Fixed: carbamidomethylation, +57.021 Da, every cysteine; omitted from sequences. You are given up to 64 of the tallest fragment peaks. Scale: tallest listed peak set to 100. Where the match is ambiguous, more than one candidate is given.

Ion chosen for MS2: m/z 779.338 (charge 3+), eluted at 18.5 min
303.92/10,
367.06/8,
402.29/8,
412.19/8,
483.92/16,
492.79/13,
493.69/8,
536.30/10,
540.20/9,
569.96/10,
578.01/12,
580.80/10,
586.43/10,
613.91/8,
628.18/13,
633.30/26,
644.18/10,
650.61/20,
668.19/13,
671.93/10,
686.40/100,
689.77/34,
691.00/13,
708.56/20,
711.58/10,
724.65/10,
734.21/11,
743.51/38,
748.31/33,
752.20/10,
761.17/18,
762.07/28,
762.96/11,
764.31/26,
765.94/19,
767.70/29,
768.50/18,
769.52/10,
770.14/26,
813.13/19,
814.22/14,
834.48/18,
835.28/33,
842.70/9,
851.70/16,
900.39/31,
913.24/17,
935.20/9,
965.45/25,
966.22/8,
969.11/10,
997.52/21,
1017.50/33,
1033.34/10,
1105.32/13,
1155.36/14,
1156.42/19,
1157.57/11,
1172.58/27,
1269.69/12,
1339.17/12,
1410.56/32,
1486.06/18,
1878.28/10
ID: M(+15.99)HHIYDEETQANSPEAYER
P(correct): 0.99
Mods: oxidation on M1
Monoisotopic mass: 2334.9811 Da
Explained intensity: 29%
From protein: Glucose-6-phosphate 1-dehydrogenase (zwf, A0A2T5ILC9)
Residues the ladder does not order: M1-E8, E15-R19
Explained peaks:
  764.31 y6
  965.45 y8
  633.30 y11(2+)
  536.30 b8(2+)
  1172.58 b9
  650.61 b10(2+)
  686.40 b11(2+)
  743.51 b12(2+)
  835.28 b14(2+)
  834.48 y7-NH3
  578.01 b9-H2O(2+)

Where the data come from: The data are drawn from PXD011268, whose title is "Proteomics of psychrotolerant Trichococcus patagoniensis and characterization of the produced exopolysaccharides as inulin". The sample material stems from Trichococcus patagoniensis. Experimental condition: strain: DSM 18806T; material: cells; treatment: growth at 0 °C; extract: French press lysate, in-gel tryptic digest; fraction: gel slice b. Protein cleavage by trypsin. The spectra come from LTQ Orbitrap, and fragmentation was by CID. The fragment scans are low resolution (about ±0.5 m/z).